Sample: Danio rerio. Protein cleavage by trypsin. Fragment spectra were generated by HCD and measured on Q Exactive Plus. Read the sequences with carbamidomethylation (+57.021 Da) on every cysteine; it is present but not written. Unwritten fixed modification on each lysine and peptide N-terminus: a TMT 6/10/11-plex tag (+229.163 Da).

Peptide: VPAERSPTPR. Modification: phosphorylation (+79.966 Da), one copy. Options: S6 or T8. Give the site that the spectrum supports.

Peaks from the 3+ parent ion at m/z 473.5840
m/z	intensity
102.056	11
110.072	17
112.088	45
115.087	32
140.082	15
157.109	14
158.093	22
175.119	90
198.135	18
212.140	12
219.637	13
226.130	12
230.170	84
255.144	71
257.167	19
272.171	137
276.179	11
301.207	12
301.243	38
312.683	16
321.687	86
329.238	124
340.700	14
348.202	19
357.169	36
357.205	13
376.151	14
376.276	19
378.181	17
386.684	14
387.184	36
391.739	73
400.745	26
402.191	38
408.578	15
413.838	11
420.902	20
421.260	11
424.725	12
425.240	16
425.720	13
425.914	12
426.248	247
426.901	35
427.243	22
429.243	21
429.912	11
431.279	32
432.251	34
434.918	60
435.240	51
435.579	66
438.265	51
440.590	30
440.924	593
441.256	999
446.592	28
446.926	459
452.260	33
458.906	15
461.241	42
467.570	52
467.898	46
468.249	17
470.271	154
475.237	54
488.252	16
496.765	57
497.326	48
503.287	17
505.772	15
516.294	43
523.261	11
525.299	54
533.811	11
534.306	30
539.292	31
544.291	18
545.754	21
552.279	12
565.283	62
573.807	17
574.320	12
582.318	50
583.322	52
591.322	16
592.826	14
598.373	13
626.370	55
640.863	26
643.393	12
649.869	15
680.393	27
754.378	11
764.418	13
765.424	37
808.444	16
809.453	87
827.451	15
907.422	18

Agreement with y4 at 470.271 and b6^2 at 475.237 is found for S6 but not for T8. Site = S6; peptide = VPAERS[Phospho]PTPR.

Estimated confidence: 0.99
Labelled peaks:
175.119	y1
272.171	y2
470.271	y4
545.754	y9^2
329.238	b1
497.326	b3
626.370	b4
391.739	b5^2
475.237	b6^2
157.109	y1-18
158.093	y1-17
255.144	y2-17
452.260	y4-18
539.292	y5-98
348.202	y6-98^2
496.765	y9-98^2
426.248	b6-98^2
525.299	b8-98^2
565.283	b8-18^2
301.243	a1
598.373	a4
440.924	precursor-98^3
102.056	imm(E)
112.088	imm(R-17)
230.170	whole tag